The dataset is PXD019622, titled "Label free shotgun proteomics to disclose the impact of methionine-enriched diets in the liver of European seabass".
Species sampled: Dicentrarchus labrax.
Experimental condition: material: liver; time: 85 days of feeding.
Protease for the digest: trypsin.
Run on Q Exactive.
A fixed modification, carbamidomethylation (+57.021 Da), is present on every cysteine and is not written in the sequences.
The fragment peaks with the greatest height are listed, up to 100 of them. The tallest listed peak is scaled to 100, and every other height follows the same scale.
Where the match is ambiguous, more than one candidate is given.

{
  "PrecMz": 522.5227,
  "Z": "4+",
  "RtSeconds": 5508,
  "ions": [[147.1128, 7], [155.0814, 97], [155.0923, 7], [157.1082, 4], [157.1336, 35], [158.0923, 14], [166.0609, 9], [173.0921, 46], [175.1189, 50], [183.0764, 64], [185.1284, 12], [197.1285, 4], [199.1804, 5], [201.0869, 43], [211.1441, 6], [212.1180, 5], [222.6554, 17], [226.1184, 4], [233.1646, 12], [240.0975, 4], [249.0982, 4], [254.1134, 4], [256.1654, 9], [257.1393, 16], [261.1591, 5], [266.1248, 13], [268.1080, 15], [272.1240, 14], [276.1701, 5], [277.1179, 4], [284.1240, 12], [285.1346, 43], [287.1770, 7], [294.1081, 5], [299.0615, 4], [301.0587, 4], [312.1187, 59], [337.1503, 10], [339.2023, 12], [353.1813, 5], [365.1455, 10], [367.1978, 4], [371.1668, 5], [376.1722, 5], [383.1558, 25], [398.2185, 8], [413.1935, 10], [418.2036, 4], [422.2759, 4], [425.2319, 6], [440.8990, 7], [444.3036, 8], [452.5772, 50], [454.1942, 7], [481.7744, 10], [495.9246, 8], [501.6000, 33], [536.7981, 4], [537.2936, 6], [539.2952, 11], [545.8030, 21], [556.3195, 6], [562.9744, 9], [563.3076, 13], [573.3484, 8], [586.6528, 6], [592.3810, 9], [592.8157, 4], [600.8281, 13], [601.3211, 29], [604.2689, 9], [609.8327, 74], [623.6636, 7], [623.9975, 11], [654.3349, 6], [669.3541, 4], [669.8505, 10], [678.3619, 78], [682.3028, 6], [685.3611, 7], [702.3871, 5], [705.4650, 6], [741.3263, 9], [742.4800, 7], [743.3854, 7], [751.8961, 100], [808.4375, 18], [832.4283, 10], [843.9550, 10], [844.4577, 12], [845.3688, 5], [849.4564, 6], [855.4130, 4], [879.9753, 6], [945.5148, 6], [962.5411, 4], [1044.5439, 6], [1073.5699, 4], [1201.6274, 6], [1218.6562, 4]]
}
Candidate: EAEAAIFHQQLFEELRR (confident)
PTMs: none
Elemental formula: C93H143N27O28
Theoretical neutral mass: 2086.0596 Da
Precursor error: +1.0 ppm
Share of listed intensity explained: 75%
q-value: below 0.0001
From protein: Pyruvate kinase (pklr, A0A8C4E580)
Position in protein: 499-515
Taxon: Dicentrarchus labrax
Ion assignments: [(157.1082, "y1-H2O"), (157.1336, "int. AI-CO"), (158.0923, "y1-NH3"), (173.0921, "a2"), (175.1189, "y1"), (183.0764, "b2-H2O"), (185.1284, "int. AI"), (201.0869, "b2"), (222.6554, "y3 2+"), (233.1646, "int. IF-CO"), (254.1134, "int. AEA-H2O"), (256.1654, "int. AAI"), (257.1393, "int. FH-CO"), (261.1591, "int. IF"), (266.1248, "int. HQ"), (272.1240, "int. AEA"), (277.1179, "int. FE"), (285.1346, "int. FH"), (287.1770, "y4 2+"), (312.1187, "b3-H2O"), (383.1558, "b4-H2O"), (398.2185, "int. IFH"), (413.1935, "int. FHQ"), (425.2319, "y6 2+"), (444.3036, "y3"), (452.5772, "y10 3+"), (454.1942, "b5-H2O"), (481.7744, "y7 2+"), (501.6000, "y11 3+"), (536.7981, "y8-H2O 2+"), (537.2936, "y8-NH3 2+"), (539.2952, "y12 3+"), (545.8030, "y8 2+"), (556.3195, "y4-NH3"), (562.9744, "y13 3+"), (563.3076, "y13 3+ M+1"), (573.3484, "y4"), (586.6528, "y14 3+"), (600.8281, "y9-H2O 2+"), (601.3211, "y9-NH3 2+"), (609.8327, "y9 2+"), (669.3541, "y10-H2O 2+"), (669.8505, "y10-NH3 2+"), (678.3619, "y10 2+"), (685.3611, "y5-NH3"), (702.3871, "y5"), (743.3854, "y11-NH3 2+"), (751.8961, "y11 2+"), (808.4375, "y12 2+"), (832.4283, "y6-NH3"), (843.9550, "y13 2+"), (844.4577, "y13 2+ M+1"), (849.4564, "y6"), (945.5148, "y7-NH3"), (962.5411, "y7"), (1073.5699, "y8-NH3"), (1201.6274, "y9-NH3"), (1218.6562, "y9")]